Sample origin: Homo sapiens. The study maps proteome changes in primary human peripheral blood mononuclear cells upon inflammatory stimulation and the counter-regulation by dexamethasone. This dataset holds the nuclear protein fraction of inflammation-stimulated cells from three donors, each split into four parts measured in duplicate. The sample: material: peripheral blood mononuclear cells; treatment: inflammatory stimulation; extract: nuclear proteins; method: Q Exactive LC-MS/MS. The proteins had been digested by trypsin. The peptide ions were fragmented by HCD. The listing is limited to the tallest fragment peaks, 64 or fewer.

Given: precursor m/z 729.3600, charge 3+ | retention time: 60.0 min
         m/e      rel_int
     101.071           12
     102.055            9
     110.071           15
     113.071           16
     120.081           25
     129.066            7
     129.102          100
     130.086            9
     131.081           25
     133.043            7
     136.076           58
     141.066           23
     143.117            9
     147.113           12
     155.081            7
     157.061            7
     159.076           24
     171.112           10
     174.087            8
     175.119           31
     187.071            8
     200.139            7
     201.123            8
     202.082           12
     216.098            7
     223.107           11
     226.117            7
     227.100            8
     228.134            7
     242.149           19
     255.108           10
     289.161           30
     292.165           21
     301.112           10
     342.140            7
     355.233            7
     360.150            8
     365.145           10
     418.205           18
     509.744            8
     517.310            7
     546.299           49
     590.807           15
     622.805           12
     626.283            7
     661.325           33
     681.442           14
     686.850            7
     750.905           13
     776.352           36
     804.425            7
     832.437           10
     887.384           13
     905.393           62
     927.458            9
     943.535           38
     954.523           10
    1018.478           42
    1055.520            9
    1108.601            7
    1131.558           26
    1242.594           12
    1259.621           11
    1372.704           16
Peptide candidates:
- GTNSYYKLQLLEDDKENR, probability 99%
Elemental formula: C94H148N26O34
Calculated monoisotopic mass: 2185.0651 Da
Mass error: -3.2 ppm
Protein: Poly [ADP-ribose] polymerase 1 (PARP1, P09874)
Residues: 565-582
Observed mass: 2185.058 Da
Marked peaks: 175.119 y1, 289.161 y2, 418.205 y3, 546.299 y4, 661.325 y5, 776.352 y6, 905.393 y7, 1018.478 y8, 509.744 y8²⁺, 1131.558 y9, 1259.621 y10, 1372.704 y11, 686.850 y11²⁺, 750.905 y12²⁺, 832.437 y13²⁺, 159.076 b2, 360.150 b4, 927.458 b8, 1055.520 b9, 887.384 y7-H2O, 1242.594 y10-NH3, 141.066 b2-H2O, 255.108 b3-H2O, 342.140 b4-H2O, 131.081 a2, 174.087 internal NS-CO, 202.082 internal NS, 216.098 internal TN, 242.149 internal LQ, 292.165 internal YK, 355.233 internal LQL, 365.145 internal NSY, 101.071 imm Q, 102.055 imm E, 136.076 imm Y